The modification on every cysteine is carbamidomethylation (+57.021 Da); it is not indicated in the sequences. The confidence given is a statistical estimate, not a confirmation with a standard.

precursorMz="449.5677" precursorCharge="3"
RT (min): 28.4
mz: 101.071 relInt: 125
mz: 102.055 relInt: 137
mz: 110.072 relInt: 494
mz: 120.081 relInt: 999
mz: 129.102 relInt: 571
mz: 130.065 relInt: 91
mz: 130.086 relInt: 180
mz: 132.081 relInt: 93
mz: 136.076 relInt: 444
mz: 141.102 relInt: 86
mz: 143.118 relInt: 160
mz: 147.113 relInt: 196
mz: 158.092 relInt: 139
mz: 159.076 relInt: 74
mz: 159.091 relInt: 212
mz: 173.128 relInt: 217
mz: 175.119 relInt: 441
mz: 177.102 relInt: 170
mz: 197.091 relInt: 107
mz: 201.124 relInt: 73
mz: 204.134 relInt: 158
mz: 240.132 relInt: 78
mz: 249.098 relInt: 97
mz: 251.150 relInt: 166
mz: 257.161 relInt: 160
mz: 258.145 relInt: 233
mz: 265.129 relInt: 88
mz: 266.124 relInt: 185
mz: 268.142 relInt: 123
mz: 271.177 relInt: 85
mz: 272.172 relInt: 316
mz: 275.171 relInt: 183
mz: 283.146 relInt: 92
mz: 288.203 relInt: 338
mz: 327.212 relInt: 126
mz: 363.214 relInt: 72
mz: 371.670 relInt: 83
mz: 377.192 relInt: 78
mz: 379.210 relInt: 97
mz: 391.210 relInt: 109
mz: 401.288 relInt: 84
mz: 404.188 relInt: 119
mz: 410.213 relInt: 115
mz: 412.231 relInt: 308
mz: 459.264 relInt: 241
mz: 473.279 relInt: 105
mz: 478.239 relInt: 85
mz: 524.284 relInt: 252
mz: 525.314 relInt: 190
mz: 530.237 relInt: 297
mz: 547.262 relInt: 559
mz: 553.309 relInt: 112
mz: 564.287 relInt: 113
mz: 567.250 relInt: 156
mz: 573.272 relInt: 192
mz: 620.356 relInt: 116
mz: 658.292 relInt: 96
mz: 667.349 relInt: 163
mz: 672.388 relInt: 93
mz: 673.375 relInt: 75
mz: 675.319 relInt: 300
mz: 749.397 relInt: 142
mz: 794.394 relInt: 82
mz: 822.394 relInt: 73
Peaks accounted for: 101.071 -> a1, 110.072 -> immonium H, 120.081 -> immonium F, 129.102 -> y1-H2O, 130.086 -> y1-NH3, 147.113 -> y1, 257.161 -> y2-H2O, 258.145 -> y2-NH3, 265.129 -> b4-H2O++, 268.142 -> b2-NH3, 275.171 -> y2, 379.210 -> internal LHQ, 412.231 -> y3, 525.314 -> y4, 530.237 -> b4-NH3, 547.262 -> b4, 658.292 -> b5-NH3, 672.388 -> y5, 675.319 -> b5, 794.394 -> a6, 822.394 -> b6
Leading candidate: QRFDQFLHQK
Match confidence: strong
Modifications: none
Chemical formula: C61H91N19O16
Calculated mass: 1345.6891 Da
Matched intensity: 46%
Bond coverage: 6 of 9
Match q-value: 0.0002
Order not shown by the fragments: Q1-D4

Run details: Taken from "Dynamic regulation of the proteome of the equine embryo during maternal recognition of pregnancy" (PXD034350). The sample was sourced from Equus caballus. The sample: material: embryo (conceptus). The enzyme used for digestion was trypsin. Spectra were acquired by HCD fragmentation; the instrument was Q Exactive HF.